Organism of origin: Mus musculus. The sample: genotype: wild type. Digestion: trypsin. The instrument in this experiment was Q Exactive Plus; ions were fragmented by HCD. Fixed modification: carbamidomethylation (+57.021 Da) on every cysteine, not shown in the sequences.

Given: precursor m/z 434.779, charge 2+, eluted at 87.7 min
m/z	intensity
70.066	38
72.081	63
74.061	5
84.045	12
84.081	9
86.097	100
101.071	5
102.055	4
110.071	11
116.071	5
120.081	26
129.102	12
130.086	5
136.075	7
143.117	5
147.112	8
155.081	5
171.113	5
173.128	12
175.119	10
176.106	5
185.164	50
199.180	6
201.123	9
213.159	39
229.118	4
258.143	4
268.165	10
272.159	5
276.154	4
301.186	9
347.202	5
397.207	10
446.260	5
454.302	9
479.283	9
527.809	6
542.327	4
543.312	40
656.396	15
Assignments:
147.112,y(1) +K
276.154,y(2) +Q[Deamidated]
446.260,y(4) +GL
543.312,y(5) +P
272.159,y(5)++
656.396,y(6) +L
213.159,b(2) +VL
129.102,y(1)-H2O
130.086,y(1)-NH3
258.143,y(2)-H2O
185.164,a(2)
143.117,int(GL-CO)
155.081,int(PG)
171.113,int(GL)
268.165,int(LPG)
397.207,int(PGLQ[Deamidated])
70.066,Imm-P
72.081,Imm-V
84.081,Imm-K-NH3
86.097,Imm-L/I
Likeliest peptide: VLLPGLQ[Deamidated]K
Match confidence: almost certain, 99%
Molecular formula: C41H73N9O11
Intensity explained: 73%
Cleavages seen: 5 of 7
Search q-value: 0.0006
Protein: Fumarate hydratase, mitochondrial (Fh, P97807)
Measured neutral mass: 867.543 Da
Order not shown by the fragments: V1-L2, G5-L6